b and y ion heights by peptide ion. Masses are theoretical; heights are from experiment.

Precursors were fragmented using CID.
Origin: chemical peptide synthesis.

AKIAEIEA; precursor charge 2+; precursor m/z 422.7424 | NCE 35
200.139	285	b2
219.098	241	y2
313.223	77	b3
332.182	439	y3
378.219	999	b7++
384.261	571	b4
387.224	66	y7++
461.224	395	y4
513.303	549	b5
532.261	77	y5
626.387	680	b6
645.345	439	y6
755.430	856	b7

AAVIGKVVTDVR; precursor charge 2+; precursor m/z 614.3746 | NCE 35
175.119	10	y1
242.150	80	b3
270.679	20	b6++
274.187	879	y2
355.234	70	b4
389.214	40	y3
408.751	20	y7++
412.255	60	b5
437.261	40	y8++
477.785	20	b10++
490.262	80	y4
493.803	140	y9++
527.319	10	b11++
540.350	130	b6
543.338	140	y10++
578.856	130	y11++
589.330	180	y5
639.419	130	b7
688.399	250	y6
738.487	80	b8
816.494	100	y7
839.535	110	b9
873.515	370	y8
954.562	999	b10
986.599	80	y9
1053.630	20	b11

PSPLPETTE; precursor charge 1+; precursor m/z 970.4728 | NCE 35
350.156	20	y3
395.229	40	b4
576.251	999	y5
621.324	110	b6
689.335	30	y6
722.372	90	b7
786.388	889	y7
823.420	300	b8
873.420	60	y8

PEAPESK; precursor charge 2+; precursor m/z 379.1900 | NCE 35
147.113	100	y1
227.103	410	b2
234.145	999	y2
266.142	20	y5++
298.140	400	b3
363.187	50	y3
395.193	20	b4
460.240	220	y4
524.235	789	b5
531.277	849	y5
611.267	80	b6
660.320	260	y6

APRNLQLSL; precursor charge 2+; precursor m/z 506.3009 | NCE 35
219.134	420	y2
220.124	30	b4++
325.198	30	b3
332.218	180	y3
340.696	80	b6++
397.238	250	b7++
439.241	20	b4
440.754	999	b8++
460.277	50	y4
470.782	40	y8++
552.325	100	b5
680.384	490	b6
687.404	10	y6
793.468	819	b7
843.505	10	y7
880.500	80	b8

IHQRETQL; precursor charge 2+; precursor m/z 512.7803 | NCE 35
251.150	370	b2
260.160	20	y2
361.208	40	y3
379.209	80	b3
383.204	50	b6++
447.233	999	b7++
456.238	659	y7++
490.251	100	y4
535.310	30	b4
646.352	100	y5
664.353	50	b5
765.400	60	b6
774.410	619	y6
893.459	20	b7
911.469	30	y7

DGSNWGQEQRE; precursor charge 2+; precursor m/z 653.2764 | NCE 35
260.088	10	b3
304.162	170	y2
374.131	50	b4
432.220	210	y3
466.715	40	y7++
523.736	160	y8++
560.210	310	b5
561.263	400	y4
567.252	70	y9++
579.750	220	b10++
595.763	60	y10++
617.231	40	b6
689.321	150	y5
745.290	70	b7
746.343	999	y6
874.333	70	b8
932.422	300	y7
1002.391	80	b9
1046.465	50	y8
1158.492	10	b10

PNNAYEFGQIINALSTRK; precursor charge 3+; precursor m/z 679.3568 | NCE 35
212.103	80	b2
303.214	10	y2
326.146	90	b3
395.233	30	y7++
397.183	100	b4
404.262	20	y3
451.775	40	y8++
491.294	120	y4
508.317	50	y9++
560.246	60	b5
572.346	30	y10++
600.857	80	y11++
604.378	110	y5
675.415	10	y6
689.289	40	b6
738.912	220	y13++
789.458	220	y7
820.444	999	y14++
836.357	40	b7
855.962	460	y15++
902.542	130	y8
912.984	919	y16++
945.479	40	b17++
970.005	470	y17++
1015.626	40	y9
1021.437	100	b9
1134.521	60	b10
1200.706	10	y11
1247.605	10	b11

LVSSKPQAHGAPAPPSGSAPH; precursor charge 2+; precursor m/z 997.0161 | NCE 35
411.199	10	y4
468.220	20	y5
515.319	40	b5
555.252	30	y6
612.372	80	b6
652.305	60	y7
740.430	100	b7
749.358	999	y8
803.908	80	y17++
811.467	80	b8
820.395	40	y9
835.436	30	b18++
847.424	60	y18++
870.955	180	b19++
890.940	260	y19++
917.448	559	y10
919.481	140	b20++
940.474	30	y20++
948.526	290	b9
988.485	140	y11
1005.548	40	b10
1045.506	310	y12
1076.585	559	b11
1173.637	30	b12
1182.565	230	y13
1244.675	929	b13
1253.602	90	y14
1341.727	70	b14
1438.780	10	b15
1478.714	689	y16
1525.812	40	b16
1582.834	20	b17
1669.866	40	b18
1740.903	360	b19

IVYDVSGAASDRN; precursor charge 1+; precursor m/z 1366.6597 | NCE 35
491.250	10	b4
562.258	20	y5
590.318	30	b5
690.317	40	y7
777.349	20	y8
805.409	20	b8
876.417	999	y9
991.444	80	y10
1154.507	30	y11
1234.606	310	b12
1253.576	40	y12

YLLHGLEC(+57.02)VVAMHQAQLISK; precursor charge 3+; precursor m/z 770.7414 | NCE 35
234.145	31	y2
277.155	52	b2
292.663	10	b5++
347.229	42	y3
390.239	21	b3
460.313	42	y4
462.767	94	y8++
493.742	21	b8++
527.298	135	b4
528.287	62	y9++
543.276	62	b9++
563.805	125	y10++
584.319	52	b5
588.372	42	y5
592.810	42	b10++
613.340	62	y11++
628.329	31	b11++
659.409	125	y6
662.874	42	y12++
693.849	21	b12++
697.403	83	b6
742.889	270	y13++
762.379	198	b13++
787.467	156	y7
807.411	135	y14++
826.446	198	b7
861.926	73	b15++
863.953	114	y15++
892.463	999	y16++
924.526	239	y8
925.956	177	b16++
960.993	624	y17++
982.498	375	b17++
986.476	42	b8
1017.535	312	y18++
1039.040	302	b18++
1055.567	114	y9
1074.077	62	y19++
1082.556	83	b19++
1085.545	62	b9
1126.604	135	y10
1184.613	62	b10
1225.672	52	y11
1255.650	52	b11
1324.741	21	y12
1386.691	52	b12

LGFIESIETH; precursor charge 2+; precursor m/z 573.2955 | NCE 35
171.113	10	b2
257.124	70	y2
318.181	400	b3
386.167	180	y3
414.709	20	y7++
431.265	170	b4
488.243	370	y8++
499.251	150	y4
516.753	30	y9++
560.308	220	b5
586.283	529	y5
647.340	50	b6
715.326	999	y6
760.424	40	b7
828.410	410	y7
889.467	30	b8
975.478	100	y8
1032.500	100	y9